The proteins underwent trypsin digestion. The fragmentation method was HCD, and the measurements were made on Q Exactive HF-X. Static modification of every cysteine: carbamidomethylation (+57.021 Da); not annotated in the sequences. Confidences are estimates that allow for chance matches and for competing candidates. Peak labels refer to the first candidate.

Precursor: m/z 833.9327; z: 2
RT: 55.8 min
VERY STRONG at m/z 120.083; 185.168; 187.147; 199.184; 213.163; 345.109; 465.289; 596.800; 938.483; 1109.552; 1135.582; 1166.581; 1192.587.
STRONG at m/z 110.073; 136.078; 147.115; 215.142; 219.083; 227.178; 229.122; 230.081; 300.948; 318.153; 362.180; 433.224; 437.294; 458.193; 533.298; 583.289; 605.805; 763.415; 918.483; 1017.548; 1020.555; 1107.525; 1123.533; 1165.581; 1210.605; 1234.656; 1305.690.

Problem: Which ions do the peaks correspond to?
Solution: 147.115 y1 +K; 533.298 y5; 763.415 y7 +MV; 1020.555 y10 +SAV; 1135.582 y11 +D; 1234.656 y12 +V; 1305.690 y13 +A; 215.142 b2 +TL; 362.180 b3 +M[+15.9949]; 187.147 a2; 318.153 M[+15.9949]AV internal

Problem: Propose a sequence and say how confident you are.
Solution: TLM[+15.9949]AVDSAVMVIDSAK, secure, 99%

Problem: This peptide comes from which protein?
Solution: Peptide chain release factor 3 (prfC, A0AAW8RD21, Carnobacterium divergens), residues 101 to 116; number of other genes with the same peptide: 2.